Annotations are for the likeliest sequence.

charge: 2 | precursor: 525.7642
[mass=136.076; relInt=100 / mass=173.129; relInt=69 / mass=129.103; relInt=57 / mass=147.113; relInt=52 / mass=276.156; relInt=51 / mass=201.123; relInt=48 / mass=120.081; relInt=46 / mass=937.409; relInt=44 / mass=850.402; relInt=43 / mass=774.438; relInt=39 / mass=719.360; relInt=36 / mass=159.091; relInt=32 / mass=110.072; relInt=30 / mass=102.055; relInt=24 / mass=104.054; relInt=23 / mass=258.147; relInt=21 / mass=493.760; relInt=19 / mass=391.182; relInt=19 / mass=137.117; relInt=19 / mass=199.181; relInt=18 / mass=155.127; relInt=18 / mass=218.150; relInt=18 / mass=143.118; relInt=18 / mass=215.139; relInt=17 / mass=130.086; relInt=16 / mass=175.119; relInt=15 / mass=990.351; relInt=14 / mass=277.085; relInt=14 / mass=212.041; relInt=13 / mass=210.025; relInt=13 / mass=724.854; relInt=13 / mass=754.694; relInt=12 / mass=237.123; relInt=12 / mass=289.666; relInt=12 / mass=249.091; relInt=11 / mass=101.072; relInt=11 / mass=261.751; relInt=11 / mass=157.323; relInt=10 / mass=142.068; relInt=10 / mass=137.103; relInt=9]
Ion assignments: 147.113 y1+ | 276.156 y2+ | 391.182 y3+ | 719.360 y6+ | 850.402 y7+ | 201.123 b2+ | 129.103 y1-H2O+ | 130.086 y1-NH3+ | 258.147 y2-H2O+ | 173.129 a2+ | 101.072 immonium Q | 102.055 immonium E | 104.054 immonium M
Best match: LSMSQLN[Deamidated]EK (0.98)
Mods: deamidation on N7; Calculated mass: 1049.5063 Da; Precursor error: +7.2 ppm; Source protein: ATP-dependent RNA helicase A (DHX9, Q08211); Species: Homo sapiens; Order not fixed by the main ion series: L1-S2, S4-L6

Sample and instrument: The material is from Homo sapiens. Experimental condition: material: prostate tissue (FFPE radical prostatectomy); extract: whole cell protein extract, SAX fractionated; method: Super-SILAC spike-in reference, Q Exactive. Protein digestion was performed with trypsin. The spectra were recorded with HCD fragmentation.